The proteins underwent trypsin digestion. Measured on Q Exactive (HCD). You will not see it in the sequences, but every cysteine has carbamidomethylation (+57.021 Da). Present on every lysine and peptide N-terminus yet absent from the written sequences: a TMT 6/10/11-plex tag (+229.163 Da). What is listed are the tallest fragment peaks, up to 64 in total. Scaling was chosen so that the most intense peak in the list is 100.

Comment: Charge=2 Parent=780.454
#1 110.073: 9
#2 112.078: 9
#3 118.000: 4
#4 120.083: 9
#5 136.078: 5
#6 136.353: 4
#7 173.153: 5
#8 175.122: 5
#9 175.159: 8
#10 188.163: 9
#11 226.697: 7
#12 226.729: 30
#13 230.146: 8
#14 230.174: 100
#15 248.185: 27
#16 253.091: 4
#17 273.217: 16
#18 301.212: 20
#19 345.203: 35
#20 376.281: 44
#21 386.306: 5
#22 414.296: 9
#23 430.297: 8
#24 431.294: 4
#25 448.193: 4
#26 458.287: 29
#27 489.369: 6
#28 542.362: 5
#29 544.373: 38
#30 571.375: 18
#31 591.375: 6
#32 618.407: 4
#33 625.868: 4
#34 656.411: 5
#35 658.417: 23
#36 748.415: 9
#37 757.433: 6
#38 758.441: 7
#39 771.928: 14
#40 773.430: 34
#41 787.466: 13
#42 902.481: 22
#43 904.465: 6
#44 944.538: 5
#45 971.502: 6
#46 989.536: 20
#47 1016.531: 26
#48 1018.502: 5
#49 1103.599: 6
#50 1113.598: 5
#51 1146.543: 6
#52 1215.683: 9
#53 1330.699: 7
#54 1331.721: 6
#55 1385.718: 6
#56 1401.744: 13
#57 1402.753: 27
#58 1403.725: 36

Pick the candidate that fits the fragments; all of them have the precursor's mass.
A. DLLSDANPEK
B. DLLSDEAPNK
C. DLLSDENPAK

Candidate C.

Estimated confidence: 99%
Peaks accounted for:
230.174: intact tag
345.203: b1
376.281: y1
430.297: a2
431.294: a2 isotope
458.287: b2
544.373: y3
571.375: b3
658.417: b4
771.928: prec-17^2+
773.430: b5
787.466: y5
902.481: b6
971.502: y7-18
989.536: y7
1016.531: b7
1113.598: b8
1215.683: y9